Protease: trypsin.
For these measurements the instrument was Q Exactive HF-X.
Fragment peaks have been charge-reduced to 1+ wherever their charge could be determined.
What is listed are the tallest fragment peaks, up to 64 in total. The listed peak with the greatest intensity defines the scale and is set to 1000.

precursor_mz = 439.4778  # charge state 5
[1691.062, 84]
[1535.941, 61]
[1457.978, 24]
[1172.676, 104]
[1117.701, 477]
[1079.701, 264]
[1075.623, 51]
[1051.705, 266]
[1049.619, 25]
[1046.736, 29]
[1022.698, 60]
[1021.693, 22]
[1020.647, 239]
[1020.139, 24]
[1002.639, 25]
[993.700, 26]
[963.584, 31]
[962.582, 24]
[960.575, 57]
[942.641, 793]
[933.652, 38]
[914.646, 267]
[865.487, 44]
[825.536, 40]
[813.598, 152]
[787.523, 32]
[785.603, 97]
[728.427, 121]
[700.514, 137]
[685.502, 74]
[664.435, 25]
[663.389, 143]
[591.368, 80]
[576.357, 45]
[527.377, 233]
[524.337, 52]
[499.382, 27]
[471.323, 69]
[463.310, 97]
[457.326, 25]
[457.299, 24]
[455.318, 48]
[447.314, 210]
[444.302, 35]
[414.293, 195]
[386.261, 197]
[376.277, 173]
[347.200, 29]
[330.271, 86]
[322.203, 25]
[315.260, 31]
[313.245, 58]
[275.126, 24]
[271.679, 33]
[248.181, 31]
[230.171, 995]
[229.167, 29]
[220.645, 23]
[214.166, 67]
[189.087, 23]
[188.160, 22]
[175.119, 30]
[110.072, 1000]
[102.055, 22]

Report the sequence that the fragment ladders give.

For the precursor at m/z 439.4778 in charge state 5+, the neutral mass is 2192.353 Da.

Series: y; read from: C-terminus; start: water plus a proton (19.018):
y1 376.277: +357.259 = K(+229.16)
y2 463.310: +87.033 = S
y3 591.368: +128.058 = Q
y4 728.427: +137.059 = H
y5 865.487: +137.060 = H
y7 1075.623: +210.136 = possibly L/I + P (order not shown)
y8 1172.676: +97.053 = P
The gap from the last y ion to the whole peptide (MH+) is 1020.68, which corresponds to a stretch of undetermined residues

b series | from N-terminus | start H+ (1.007):
b2 414.293: +413.286 = possibly A + L/I, after taking off the terminal +229.16 (order not shown)
b3 527.377: +113.084 = L/I
b4 664.435: +137.058 = H
b5 1021.693: +357.258 = K(+229.16)

Combined: [413.286]LHK(tmt)P[210.136]HHQSK(tmt). These steps give only the mass of each gap. L is written for L/I.

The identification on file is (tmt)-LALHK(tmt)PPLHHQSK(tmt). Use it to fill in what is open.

413.286 = (tmt)-LA (calculated 413.284)
210.136 = PL (calculated 210.137)
Total: 2192.351 Da calculated, 2192.353 Da from the precursor.

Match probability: 0.99
Fragment annotation:
- imm H, 110.07
- intact tag, 230.17
- a1, 315.26
- y1, 376.28
- b2, 414.29
- y2, 463.31
- a3, 499.38
- b3, 527.38
- y3, 591.37
- b4, 664.44
- y4, 728.43
- y5, 865.49
- a5, 993.70
- b5, 1021.69
- y7, 1075.62
- y8, 1172.68